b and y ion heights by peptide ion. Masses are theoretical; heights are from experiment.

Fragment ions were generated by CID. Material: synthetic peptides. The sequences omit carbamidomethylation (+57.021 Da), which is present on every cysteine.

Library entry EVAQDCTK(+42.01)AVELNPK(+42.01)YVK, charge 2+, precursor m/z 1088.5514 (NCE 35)
409.245 5.0 = y3
543.241 1.0 = b5
579.350 2.0 = y4
676.403 47.0 = y5
703.272 1.0 = b6
790.446 49.0 = y6
804.319 2.0 = b7
817.435 3.0 = y13 2+
884.433 2.0 = b15 2+
903.530 28.0 = y7
938.977 16.0 = y15 2+
965.964 3.0 = b16 2+
974.425 26.0 = b8
1015.499 4.0 = b17 2+
1024.030 4.0 = y17 2+
1032.572 100.0 = y8
1045.462 17.0 = b9
1131.641 43.0 = y9
1144.530 32.0 = b10
1202.678 48.0 = y10
1273.573 11.0 = b11
1372.783 15.0 = y11
1386.657 17.0 = b12
1473.831 10.0 = y12
1500.700 22.0 = b13
1633.862 6.0 = y13
1748.889 7.0 = y14
1767.858 4.0 = b15
1930.922 4.0 = b16

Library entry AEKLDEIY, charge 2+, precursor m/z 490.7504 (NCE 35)
182.081 42.0 = y1
201.087 4.0 = b2
295.165 7.0 = y2
329.182 2.0 = b3
390.711 3.0 = y6 2+
400.213 7.0 = b7 2+
424.208 3.0 = y3
442.266 4.0 = b4
455.232 1.0 = y7 2+
539.235 2.0 = y4
557.293 4.0 = b5
652.319 3.0 = y5
686.336 15.0 = b6
780.414 12.0 = y6
799.420 100.0 = b7

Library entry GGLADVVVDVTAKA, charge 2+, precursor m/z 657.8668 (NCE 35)
218.150 3.0 = y2
228.134 2.0 = b3
289.187 7.0 = y3
299.171 5.0 = b4
390.235 21.0 = y4
414.198 8.0 = b5
489.303 8.0 = y5
513.267 35.0 = b6
544.303 3.0 = y11 2+
600.845 13.0 = y12 2+
604.330 25.0 = y6
612.335 38.0 = b7
613.343 100.0 = b13 2+
703.398 31.0 = y7
711.404 43.0 = b8
802.467 39.0 = y8
826.430 9.0 = b9
901.535 10.0 = y9
925.499 33.0 = b10
1016.562 15.0 = y10
1026.547 13.0 = b11
1087.599 5.0 = y11
1097.584 25.0 = b12
1200.683 1.0 = y12

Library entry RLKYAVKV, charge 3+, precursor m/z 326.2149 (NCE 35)
118.086 10.0 = y1
135.600 23.0 = b2 2+
199.647 3.0 = b3 2+
208.647 7.0 = y4 2+
246.181 19.0 = y2
270.192 37.0 = b2
281.179 67.0 = b4 2+
290.179 77.0 = y5 2+
316.698 29.0 = b5 2+
345.250 36.0 = y3
354.226 2.0 = y6 2+
366.232 5.0 = b6 2+
398.287 93.0 = b3
410.768 1.0 = y7 2+
416.287 60.0 = y4
430.279 100.0 = b7 2+
561.351 5.0 = b4
579.350 17.0 = y5
632.388 2.0 = b5
731.456 4.0 = b6

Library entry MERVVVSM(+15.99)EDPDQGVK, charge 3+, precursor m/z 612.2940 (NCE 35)
246.181 1.0 = y2
303.203 5.0 = y3
308.168 2.0 = b5 2+
322.174 22.0 = y6 2+
357.702 3.0 = b6 2+
379.688 5.0 = y7 2+
401.218 2.0 = b7 2+
417.191 6.0 = b3
431.261 9.0 = y4
444.209 2.0 = y8 2+
474.736 18.0 = b8 2+
516.260 12.0 = b4
517.727 24.0 = y9 2+
539.257 43.0 = b9 2+
546.288 4.0 = y5
561.243 56.0 = y10 2+
596.770 80.0 = b10 2+
615.328 5.0 = b5
643.341 100.0 = y6
645.297 3.0 = b11 2+
660.311 5.0 = y12 2+
702.810 7.0 = b12 2+
709.845 3.0 = y13 2+
714.397 71.0 = b6
758.368 49.0 = y7
766.840 9.0 = b13 2+
787.896 9.0 = y14 2+
795.350 9.0 = b14 2+
801.429 18.0 = b7
844.885 63.0 = b15 2+
852.417 7.0 = y15 2+
887.411 42.0 = y8
948.464 7.0 = b8
1034.446 4.0 = y9
1077.507 3.0 = b9
1121.478 5.0 = y10
1192.534 9.0 = b10

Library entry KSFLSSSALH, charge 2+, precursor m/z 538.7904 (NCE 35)
156.077 25.0 = y1
216.134 6.0 = b2
269.161 6.0 = y2
282.163 1.0 = b5 2+
340.198 5.0 = y3
357.693 3.0 = y7 2+
363.203 2.0 = b3
369.195 2.0 = b7 2+
404.714 8.0 = b8 2+
427.230 11.0 = y4
431.227 7.0 = y8 2+
461.256 7.0 = b9 2+
474.743 5.0 = y9 2+
476.287 11.0 = b4
514.262 19.0 = y5
563.319 3.0 = b5
601.294 32.0 = y6
650.351 5.0 = b6
714.378 17.0 = y7
737.383 4.0 = b7
808.420 9.0 = b8
861.446 19.0 = y8
921.504 100.0 = b9
948.479 48.0 = y9

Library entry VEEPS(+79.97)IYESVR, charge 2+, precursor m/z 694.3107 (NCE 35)
229.118 22.0 = b2
274.187 2.0 = y2
327.166 1.0 = y5 2+
358.161 37.0 = b3
361.219 14.0 = y3
467.208 3.0 = y7 2+
490.262 12.0 = y4
515.734 55.0 = y8 2+
580.255 12.0 = y9 2+
622.212 2.0 = b5
653.325 26.0 = y5
735.296 3.0 = b6
766.409 3.0 = y6
898.359 1.0 = b7
933.408 17.0 = y7
1027.402 3.0 = b8
1030.460 100.0 = y8
1159.503 5.0 = y9
1213.502 2.0 = b10

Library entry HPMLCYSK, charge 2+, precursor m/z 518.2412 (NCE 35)
235.119 26.1 = b2
449.712 100.0 = y7 2+
670.323 13.0 = y5
801.363 39.1 = y6
802.337 17.4 = b6
889.370 8.7 = b7
898.416 65.2 = y7